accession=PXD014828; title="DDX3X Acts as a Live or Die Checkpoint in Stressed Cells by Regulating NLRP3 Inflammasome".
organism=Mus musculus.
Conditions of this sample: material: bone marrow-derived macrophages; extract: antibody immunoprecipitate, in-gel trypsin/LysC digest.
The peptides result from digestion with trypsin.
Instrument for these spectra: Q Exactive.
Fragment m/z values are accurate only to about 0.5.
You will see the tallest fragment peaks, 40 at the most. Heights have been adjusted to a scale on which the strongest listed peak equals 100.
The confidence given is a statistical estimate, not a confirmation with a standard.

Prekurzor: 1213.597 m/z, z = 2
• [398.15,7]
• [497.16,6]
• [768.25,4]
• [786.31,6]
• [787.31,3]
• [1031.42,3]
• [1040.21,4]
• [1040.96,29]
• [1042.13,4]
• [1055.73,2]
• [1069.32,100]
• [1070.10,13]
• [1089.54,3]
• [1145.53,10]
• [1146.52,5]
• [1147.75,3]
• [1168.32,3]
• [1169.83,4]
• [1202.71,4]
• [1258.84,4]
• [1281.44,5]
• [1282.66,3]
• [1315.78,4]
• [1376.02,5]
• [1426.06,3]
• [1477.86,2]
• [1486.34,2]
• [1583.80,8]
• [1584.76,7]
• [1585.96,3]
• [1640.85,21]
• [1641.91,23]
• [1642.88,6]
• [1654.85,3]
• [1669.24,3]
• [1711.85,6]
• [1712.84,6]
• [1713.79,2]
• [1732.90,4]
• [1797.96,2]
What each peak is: y9 = 1031.42, y11 +GG = 1145.53, y12 +L = 1258.84, y15 +PD[Carbamidomethyl]L = 1640.85, y16 +A = 1711.85, y20++ = 1069.32, b7 = 786.31, b10 +PD[Carbamidomethyl]L = 1168.32, b11 +L = 1281.44, b7-H2O = 768.25, b7 M+1 = 787.31, y11 M+1 = 1146.52, y15 M+1 = 1641.91, y16 M+1 = 1712.84
Best hit: EC[Carbamidomethyl]PPC[Carbamidomethyl]AAPD[Carbamidomethyl]LLGGPSVFIFPPK, 30%